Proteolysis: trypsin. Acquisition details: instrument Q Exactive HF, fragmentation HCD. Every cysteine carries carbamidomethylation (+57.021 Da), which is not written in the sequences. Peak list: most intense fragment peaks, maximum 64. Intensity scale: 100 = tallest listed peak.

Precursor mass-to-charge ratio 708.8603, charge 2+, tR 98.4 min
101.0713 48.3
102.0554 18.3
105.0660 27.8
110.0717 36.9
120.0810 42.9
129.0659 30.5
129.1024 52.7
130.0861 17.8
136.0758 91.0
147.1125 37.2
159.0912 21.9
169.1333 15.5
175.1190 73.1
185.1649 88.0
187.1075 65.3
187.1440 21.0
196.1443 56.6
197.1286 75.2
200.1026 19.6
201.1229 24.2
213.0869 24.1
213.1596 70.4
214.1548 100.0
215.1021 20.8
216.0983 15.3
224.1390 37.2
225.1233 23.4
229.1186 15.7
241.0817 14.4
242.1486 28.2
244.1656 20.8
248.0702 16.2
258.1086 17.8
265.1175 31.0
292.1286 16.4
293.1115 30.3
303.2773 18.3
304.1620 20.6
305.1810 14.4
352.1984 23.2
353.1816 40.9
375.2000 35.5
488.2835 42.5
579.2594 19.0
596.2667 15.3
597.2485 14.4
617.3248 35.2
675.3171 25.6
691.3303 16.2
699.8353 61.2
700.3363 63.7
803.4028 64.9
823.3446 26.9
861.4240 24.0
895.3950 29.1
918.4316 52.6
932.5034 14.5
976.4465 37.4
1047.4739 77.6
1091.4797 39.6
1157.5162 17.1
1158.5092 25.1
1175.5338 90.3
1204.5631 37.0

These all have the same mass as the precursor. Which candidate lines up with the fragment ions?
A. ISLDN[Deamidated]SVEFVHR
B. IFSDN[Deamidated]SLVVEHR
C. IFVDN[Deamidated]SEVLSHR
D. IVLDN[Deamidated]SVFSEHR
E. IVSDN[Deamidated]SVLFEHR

D, that is, IVLDN[Deamidated]SVFSEHR. Looking at matched b and y ions, we get 2 for A, 1 for B, 1 for C, 7 for D and 3 for E.

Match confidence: very strong
Explained peaks:
imm E	102.0554
imm H	110.0717
imm F	120.0810
y1	175.1190
a2	185.1649
b2	213.1596
y5	675.3171
precursor-NH3^2	700.3363
y7	861.4240
y8	976.4465
y9	1091.4797
y10	1204.5631